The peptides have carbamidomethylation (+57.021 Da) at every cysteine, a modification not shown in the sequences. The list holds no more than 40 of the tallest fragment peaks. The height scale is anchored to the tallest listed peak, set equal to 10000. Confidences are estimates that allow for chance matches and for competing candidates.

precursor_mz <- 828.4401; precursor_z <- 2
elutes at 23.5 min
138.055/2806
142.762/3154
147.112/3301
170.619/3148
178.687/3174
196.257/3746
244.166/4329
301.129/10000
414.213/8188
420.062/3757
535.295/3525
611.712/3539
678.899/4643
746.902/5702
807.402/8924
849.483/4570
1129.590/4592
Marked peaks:
y1 147.112
y2 244.166
b2 301.129
b3 414.213
y13++ 746.902
y7 807.402
b7 849.483
y10 1129.590
Sequence: YHLLGHKPSQHNPK, 99%
Formula: C75H114N24O19 | Precursor error: -2.1 ppm | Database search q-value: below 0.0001 | Protein: Ubiquitin carboxyl-terminal hydrolase 30 (USP30, Q70CQ3) | Protein's organism: Homo sapiens | Precursor neutral mass: 1654.866 Da | Order taken from the database: G5-K7, P8-N12

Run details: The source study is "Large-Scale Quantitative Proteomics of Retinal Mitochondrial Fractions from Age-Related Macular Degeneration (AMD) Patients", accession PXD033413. The sample is from Homo sapiens. The proteins were cleaved with trypsin. Instrument used: Orbitrap Fusion Lumos.